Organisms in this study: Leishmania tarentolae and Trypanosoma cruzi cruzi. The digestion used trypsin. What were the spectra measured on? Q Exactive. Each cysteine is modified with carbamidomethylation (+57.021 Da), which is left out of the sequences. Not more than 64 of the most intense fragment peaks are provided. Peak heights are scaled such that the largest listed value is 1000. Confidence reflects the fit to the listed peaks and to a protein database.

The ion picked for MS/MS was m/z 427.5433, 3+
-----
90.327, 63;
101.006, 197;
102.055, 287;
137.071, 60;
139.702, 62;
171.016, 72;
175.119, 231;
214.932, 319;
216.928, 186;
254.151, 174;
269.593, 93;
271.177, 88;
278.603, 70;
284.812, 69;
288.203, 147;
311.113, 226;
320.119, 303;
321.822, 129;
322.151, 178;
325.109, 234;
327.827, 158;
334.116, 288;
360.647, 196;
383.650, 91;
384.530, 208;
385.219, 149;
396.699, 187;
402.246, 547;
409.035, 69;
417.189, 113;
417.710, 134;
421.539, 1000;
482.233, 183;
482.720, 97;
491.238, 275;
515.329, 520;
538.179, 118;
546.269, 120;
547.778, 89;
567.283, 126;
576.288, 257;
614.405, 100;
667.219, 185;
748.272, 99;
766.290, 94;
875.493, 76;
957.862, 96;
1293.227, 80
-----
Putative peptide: EGIEAEVINLR, carrying a calcium ion in place of two protons (+37.947 Da) at an undetermined site, probability 0.90
Peak annotations:
ion	m/z
y1 +R	175.119
y2 +L	288.203
y3 +N	402.246
y4 +I	515.329
y5 +V	614.405
y8(2+) +E(ca)AE	491.238
y8(3+)	327.827
y9(2+) +I	547.778
y10(2+) +G	576.288
y10(3+)	384.530
b5	538.179
b6 +E	667.219
b7 +V	766.290
y2-17	271.177
y3-17	385.219
y8-18(2+)	482.233
y8-17(2+)	482.720
y10-18(2+)	567.283
b7-18	748.272
a1	102.055
p-18(3+)	421.539